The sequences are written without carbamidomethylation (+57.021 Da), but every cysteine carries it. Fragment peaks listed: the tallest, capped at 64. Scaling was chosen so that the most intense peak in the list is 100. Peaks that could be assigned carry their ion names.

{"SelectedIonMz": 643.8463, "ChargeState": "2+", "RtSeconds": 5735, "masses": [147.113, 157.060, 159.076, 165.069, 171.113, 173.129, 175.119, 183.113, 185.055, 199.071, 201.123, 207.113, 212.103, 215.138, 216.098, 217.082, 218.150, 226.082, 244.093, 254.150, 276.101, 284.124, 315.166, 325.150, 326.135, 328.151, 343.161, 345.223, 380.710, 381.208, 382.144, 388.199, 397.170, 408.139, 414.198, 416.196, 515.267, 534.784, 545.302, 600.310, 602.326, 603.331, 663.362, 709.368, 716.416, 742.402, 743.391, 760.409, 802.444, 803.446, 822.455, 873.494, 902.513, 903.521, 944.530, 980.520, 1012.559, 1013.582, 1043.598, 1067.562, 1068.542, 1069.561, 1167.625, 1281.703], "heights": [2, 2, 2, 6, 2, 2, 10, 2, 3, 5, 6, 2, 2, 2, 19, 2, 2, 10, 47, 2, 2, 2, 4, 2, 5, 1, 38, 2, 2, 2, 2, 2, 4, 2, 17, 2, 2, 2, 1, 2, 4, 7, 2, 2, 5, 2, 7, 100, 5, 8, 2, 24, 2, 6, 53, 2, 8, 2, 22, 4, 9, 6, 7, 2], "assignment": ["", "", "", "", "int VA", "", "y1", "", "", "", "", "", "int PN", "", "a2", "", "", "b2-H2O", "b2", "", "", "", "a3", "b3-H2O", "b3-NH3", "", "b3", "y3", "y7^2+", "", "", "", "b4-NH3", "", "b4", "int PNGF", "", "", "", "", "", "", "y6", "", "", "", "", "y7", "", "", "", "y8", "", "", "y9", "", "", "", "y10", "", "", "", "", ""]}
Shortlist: {"NEVALPNGFVAR": "confident, 99%"}
PTMs: none
Theoretical neutral mass: 1285.6779 Da
Mass error: +0.1 ppm
Explained intensity: 71%
Bond coverage: 7 of 11
Neutral mass: 1285.678 Da
Residues whose order the peaks leave open: N1-E2, N7-F9, V10-A11

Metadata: The sample: organism: Bdellovibrio bacteriovorus; material: cells; extract: whole cell extract; method: Q Exactive, HCD, 120 min gradient. Peptides were generated by digestion with trypsin. Note that fragmentation was by HCD.